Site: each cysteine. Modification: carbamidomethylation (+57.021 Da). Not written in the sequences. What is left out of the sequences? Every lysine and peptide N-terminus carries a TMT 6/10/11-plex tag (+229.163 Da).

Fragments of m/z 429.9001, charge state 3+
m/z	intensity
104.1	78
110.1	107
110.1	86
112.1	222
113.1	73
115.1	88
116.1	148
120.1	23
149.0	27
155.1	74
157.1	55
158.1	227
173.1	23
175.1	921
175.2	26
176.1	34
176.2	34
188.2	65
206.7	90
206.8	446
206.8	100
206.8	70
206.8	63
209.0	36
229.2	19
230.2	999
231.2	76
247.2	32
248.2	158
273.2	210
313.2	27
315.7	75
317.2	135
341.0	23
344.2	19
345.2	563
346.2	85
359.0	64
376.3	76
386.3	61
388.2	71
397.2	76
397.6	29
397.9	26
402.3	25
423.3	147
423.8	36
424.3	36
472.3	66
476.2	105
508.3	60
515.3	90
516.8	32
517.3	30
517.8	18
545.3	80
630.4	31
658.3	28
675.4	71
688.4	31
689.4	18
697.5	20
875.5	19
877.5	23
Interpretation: ERDLNQQR
Chance of being right: 40%
Other possibilities: n/a
Neutral mass: 1286.678 Da
Peak labels:
104.1	78	n/a
110.1	107	n/a
110.1	86	n/a
112.1	222	n/a
113.1	73	n/a
115.1	88	n/a
116.1	148	n/a
120.1	23	n/a
149.0	27	n/a
155.1	74	n/a
157.1	55	y1-H2O
158.1	227	y1-NH3
173.1	23	n/a
175.1	921	y1
175.2	26	n/a
176.1	34	n/a
176.2	34	n/a
188.2	65	n/a
206.7	90	n/a
206.8	446	n/a
206.8	100	n/a
206.8	70	n/a
206.8	63	n/a
209.0	36	n/a
229.2	19	n/a
230.2	999	n/a
231.2	76	n/a
247.2	32	n/a
248.2	158	n/a
273.2	210	y4^2
313.2	27	n/a
315.7	75	n/a
317.2	135	n/a
341.0	23	n/a
344.2	19	n/a
345.2	563	n/a
346.2	85	n/a
359.0	64	n/a
376.3	76	n/a
386.3	61	n/a
388.2	71	n/a
397.2	76	n/a
397.6	29	n/a
397.9	26	n/a
402.3	25	n/a
423.3	147	n/a
423.8	36	n/a
424.3	36	n/a
472.3	66	n/a
476.2	105	n/a
508.3	60	n/a
515.3	90	b2
516.8	32	n/a
517.3	30	n/a
517.8	18	n/a
545.3	80	y4
630.4	31	b3
658.3	28	y5
675.4	71	n/a
688.4	31	n/a
689.4	18	n/a
697.5	20	n/a
875.5	19	n/a
877.5	23	n/a

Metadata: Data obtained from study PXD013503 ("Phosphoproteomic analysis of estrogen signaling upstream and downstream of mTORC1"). Sample source (organism): Homo sapiens. The sample: strain: MCF-7; material: cells; mixed conditions: estrogen; estrogen plus rapamycin. Instrument = Q Exactive. Fragments were measured at unit resolution, so match them within 0.5 m/z.